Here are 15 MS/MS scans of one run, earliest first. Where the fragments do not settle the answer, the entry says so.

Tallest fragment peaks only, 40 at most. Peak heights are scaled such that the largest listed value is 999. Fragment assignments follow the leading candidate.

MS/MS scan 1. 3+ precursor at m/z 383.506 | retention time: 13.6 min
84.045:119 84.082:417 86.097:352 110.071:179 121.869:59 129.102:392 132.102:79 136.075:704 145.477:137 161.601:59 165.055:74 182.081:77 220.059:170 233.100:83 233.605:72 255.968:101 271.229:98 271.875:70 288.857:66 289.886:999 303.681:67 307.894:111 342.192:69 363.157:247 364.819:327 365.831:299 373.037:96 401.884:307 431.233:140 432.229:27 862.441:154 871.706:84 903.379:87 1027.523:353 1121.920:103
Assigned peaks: no ion series assigned
Match: none found

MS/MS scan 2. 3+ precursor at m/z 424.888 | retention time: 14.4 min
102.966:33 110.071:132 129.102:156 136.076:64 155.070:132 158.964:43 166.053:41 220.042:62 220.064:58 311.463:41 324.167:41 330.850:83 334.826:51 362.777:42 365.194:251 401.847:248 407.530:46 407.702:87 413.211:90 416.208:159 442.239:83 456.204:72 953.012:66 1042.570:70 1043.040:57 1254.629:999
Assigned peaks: no ion series assigned
Match: no reliable match

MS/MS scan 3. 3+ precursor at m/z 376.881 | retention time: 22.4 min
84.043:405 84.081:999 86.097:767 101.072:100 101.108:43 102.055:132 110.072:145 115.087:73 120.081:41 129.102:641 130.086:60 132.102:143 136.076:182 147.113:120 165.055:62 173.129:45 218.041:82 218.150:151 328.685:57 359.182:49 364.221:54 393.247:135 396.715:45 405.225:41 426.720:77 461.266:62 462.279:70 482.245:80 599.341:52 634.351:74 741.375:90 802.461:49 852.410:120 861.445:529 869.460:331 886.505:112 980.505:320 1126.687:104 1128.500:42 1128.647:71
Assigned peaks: 84.081 [Imm-K-NH3]; 86.097 [Imm-L/I]; 101.072 [Imm-Q]; 101.108 [a1+]; 110.072 [Imm-H]; 132.102 [y1+]; 328.685 [b6++]; 462.279 [b4+]; 599.341 [b5+]; 980.505 [b9-NH3+]
Match: KPVHHGVNQL
Confidence in the match: 0.99
Mods: none
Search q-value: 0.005
Protein match: Large ribosomal subunit protein eL15 (RPL15, P61313)
Residues: 83-92
Species: Homo sapiens

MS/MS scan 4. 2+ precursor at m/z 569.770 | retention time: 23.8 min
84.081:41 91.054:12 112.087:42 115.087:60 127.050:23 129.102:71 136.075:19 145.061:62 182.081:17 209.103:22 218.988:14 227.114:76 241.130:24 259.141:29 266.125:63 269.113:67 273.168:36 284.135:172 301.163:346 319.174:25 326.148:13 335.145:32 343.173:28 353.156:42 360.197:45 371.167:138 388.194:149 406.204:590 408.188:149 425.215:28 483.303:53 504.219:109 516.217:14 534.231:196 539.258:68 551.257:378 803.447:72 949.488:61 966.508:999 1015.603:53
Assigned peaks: no ion series assigned
Match: unknown

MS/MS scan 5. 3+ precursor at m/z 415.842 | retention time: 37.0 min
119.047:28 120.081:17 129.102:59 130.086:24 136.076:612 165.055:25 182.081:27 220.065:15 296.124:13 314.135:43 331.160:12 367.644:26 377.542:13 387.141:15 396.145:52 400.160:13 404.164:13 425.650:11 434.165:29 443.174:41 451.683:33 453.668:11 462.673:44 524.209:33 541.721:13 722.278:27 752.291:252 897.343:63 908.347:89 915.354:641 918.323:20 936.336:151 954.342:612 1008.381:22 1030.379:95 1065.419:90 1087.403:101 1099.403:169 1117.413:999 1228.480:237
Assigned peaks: no ion series assigned
Match: unidentified

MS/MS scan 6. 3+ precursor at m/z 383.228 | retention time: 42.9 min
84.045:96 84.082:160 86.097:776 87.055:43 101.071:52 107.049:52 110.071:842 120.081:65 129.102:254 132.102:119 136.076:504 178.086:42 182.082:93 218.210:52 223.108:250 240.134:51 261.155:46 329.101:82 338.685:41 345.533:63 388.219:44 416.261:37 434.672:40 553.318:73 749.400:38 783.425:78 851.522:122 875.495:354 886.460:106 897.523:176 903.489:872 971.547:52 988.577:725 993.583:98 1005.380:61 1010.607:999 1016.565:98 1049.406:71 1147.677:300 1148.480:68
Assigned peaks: 84.045 [Imm-E-H2O]; 86.097 [Imm-L/I]; 101.071 [Imm-Q]; 110.071 [Imm-H]; 132.102 [y1+]; 338.685 [b5++]; 388.219 [b6++]; 875.495 [a7+]; 886.460 [b7-NH3+]; 903.489 [b7+]; 988.577 [a8+]; 993.583 [y8-NH3+]; 1010.607 [y8+]; 1016.565 [b8+]
Match: HPRERVQLL
Confidence in the match: 0.98
Mods: none
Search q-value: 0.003
Protein match: Tyrosine-protein kinase Fes/Fps (FES, P07332)
Residues: 346-354
Species: Homo sapiens

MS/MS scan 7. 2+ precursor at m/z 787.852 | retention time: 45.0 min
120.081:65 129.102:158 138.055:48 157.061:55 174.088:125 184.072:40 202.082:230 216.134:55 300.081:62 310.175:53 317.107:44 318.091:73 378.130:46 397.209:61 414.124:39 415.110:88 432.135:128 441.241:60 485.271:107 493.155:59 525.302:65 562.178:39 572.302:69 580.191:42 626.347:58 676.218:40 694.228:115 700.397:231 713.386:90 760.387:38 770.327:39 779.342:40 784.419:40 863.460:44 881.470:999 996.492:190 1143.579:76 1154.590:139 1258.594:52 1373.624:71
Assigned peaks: 120.081 [Imm-F]; 174.088 [a2+]; 184.072 [b2-H2O+]; 202.082 [b2+]; 216.134 [int KS]; 300.081 [b3-NH3+]; 310.175 [y2+]; 317.107 [b3+]; 318.091 [int SDD]; 378.130 [int DDF]; 397.209 [y3+]; 414.124 [b4-H2O+]; 415.110 [b4-NH3+]; 432.135 [b4+]; 441.241 [y8++]; 485.271 [int PASTK]; 493.155 [int DDFD]; 525.302 [y4+]; 562.178 [b5-NH3+]; 572.302 [int PASTKS]; 626.347 [y5+]; 676.218 [b6-H2O+]; 694.228 [b6+]; 713.386 [y6+]; 779.342 [parent-NH3++]; 784.419 [y7+]; 863.460 [y8-H2O+]; 881.470 [y8+]; 996.492 [y9+]; 1143.579 [y10+]; 1258.594 [y11+]; 1373.624 [y12+]
Match: NSDDFDPASTKSKY
Confidence in the match: 0.99
Mods: none
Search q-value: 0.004
Protein match: Peroxisome proliferator-activated receptor gamma coactivator 1-alpha (PPARGC1A, Q9UBK2)
Residues: 767-780
Species: Homo sapiens

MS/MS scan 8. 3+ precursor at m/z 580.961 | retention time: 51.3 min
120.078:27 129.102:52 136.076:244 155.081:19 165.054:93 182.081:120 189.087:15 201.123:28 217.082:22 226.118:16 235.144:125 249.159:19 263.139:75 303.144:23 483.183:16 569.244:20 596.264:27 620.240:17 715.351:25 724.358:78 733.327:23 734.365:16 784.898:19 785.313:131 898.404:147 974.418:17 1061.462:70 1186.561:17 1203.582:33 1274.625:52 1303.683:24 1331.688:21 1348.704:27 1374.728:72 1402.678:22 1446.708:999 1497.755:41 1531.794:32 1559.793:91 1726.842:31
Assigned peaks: 136.076 [Imm-Y]; 155.081 [b2-H2O+]; 182.081 [y1+]; 226.118 [b3-H2O+]; 715.351 [b15-NH3++]; 784.898 [y15++]; 1303.683 [a14+]; 1331.688 [b14+]; 1446.708 [b15+]; 1497.755 [y14+]; 1531.794 [a16+]; 1559.793 [b16+]
Match: ATAPTRGSARAAGYDLY
Confidence in the match: 0.90
Mods: none
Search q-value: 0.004
Protein match: Deoxyuridine 5'-triphosphate nucleotidohydrolase, mitochondrial (DUT, P33316)
Residues: 123-139
Species: Homo sapiens

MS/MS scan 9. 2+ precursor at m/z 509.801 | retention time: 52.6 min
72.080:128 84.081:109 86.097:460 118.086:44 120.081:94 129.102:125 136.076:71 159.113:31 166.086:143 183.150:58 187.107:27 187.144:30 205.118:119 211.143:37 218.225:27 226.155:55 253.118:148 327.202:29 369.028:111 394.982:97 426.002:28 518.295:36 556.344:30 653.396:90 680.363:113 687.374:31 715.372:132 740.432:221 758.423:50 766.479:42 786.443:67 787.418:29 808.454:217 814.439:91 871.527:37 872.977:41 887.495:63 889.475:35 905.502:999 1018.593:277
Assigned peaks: 84.081 [Imm-K-NH3]; 86.097 [Imm-L/I]; 120.081 [Imm-F]; 166.086 [y1+]; 183.150 [a2+]; 211.143 [b2+]; 226.155 [int PK]; 253.118 [y2+]; 327.202 [b6++]; 653.396 [b6+]; 680.363 [y6+]; 766.479 [b7+]; 808.454 [y7+]; 887.495 [y8-H2O+]; 905.502 [y8+]; 1018.593 [parent+]
Match: LPKKEGLSF
Confidence in the match: 0.85
Competing matches: IPKQVSISF (0.10)
More than one peptide fits the precursor and some of the fragments.
Mods: none
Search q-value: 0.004
Protein match: Rab11 family-interacting protein 1 (RAB11FIP1, Q6WKZ4)
Residues: 293-301
Species: Homo sapiens

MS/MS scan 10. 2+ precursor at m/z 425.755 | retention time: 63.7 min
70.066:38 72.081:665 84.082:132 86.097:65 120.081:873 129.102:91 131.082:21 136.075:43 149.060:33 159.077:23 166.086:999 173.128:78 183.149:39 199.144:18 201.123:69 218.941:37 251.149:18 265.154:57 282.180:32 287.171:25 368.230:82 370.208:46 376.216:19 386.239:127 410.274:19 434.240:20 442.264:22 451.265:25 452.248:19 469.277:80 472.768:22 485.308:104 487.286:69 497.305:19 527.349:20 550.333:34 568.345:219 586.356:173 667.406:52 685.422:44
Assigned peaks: 72.081 [Imm-V]; 84.082 [Imm-K-NH3]; 120.081 [Imm-F]; 131.082 [a2+]; 159.077 [b2+]; 166.086 [y1+]; 173.128 [int VT-CO]; 199.144 [int VV]; 201.123 [int VT]; 265.154 [y2+]; 287.171 [b3+]; 368.230 [b4-H2O+]; 386.239 [b4+]; 485.308 [b5+]; 568.345 [b6-H2O+]; 586.356 [b6+]; 667.406 [b7-H2O+]; 685.422 [b7+]
Match: ASKVVTVF
Confidence in the match: 0.95
Mods: none
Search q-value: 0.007
Protein match: WD repeat-containing protein 1 (WDR1, O75083)
Residues: 509-516
Species: Homo sapiens

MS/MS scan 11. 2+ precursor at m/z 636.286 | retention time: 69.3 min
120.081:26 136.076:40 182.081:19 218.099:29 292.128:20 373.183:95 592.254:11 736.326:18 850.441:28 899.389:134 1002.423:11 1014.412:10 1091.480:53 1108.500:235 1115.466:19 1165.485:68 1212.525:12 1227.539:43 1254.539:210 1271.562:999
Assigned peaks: no ion series assigned
Match: unidentified

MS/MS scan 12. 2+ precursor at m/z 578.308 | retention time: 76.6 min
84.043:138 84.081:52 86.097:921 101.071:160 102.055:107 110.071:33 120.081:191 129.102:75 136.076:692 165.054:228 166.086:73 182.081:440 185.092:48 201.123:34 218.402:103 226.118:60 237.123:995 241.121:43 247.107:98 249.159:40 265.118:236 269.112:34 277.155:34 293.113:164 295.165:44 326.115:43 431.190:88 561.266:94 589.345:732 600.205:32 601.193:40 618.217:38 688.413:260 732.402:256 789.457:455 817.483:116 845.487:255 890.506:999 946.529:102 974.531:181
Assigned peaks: no ion series assigned
Match: no confident match

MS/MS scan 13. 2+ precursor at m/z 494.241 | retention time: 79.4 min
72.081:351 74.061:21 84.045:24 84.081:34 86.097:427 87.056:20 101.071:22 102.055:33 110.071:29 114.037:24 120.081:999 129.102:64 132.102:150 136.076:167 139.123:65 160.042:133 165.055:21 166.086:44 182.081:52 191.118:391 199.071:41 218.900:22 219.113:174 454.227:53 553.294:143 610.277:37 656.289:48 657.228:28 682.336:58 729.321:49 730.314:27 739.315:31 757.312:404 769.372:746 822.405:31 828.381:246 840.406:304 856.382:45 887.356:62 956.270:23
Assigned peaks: 72.081 [Imm-V]; 86.097 [Imm-L/I]; 87.056 [Imm-N]; 120.081 [Imm-F]; 132.102 [y1+]; 136.076 [Imm-Y]; 191.118 [a2+]; 219.113 [b2+]; 682.336 [y6+]; 729.321 [a7+]; 757.312 [b7+]; 769.372 [y7+]; 856.382 [b8+]
Match: AFSNSSYVL
Confidence in the match: 0.50

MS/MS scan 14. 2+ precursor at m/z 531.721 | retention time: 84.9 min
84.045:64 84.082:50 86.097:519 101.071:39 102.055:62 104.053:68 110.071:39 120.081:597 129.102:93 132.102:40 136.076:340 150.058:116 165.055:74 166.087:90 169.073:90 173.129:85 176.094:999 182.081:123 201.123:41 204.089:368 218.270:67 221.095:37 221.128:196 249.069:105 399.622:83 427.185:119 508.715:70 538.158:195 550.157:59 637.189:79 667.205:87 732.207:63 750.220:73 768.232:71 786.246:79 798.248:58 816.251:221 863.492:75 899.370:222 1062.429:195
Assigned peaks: no ion series assigned
Match: unknown

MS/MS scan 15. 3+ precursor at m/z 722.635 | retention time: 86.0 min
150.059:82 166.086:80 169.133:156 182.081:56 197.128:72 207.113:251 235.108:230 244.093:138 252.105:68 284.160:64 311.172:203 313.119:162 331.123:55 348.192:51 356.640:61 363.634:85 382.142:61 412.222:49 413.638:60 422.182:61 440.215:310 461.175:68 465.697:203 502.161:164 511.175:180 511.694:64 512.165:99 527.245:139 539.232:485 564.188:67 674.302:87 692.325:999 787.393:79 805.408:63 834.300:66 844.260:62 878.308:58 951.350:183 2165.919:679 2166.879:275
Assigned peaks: no ion series assigned
Match: unassigned

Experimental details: The specimen is from Homo sapiens. No protease was added before measurement. Recorded on orbitrap.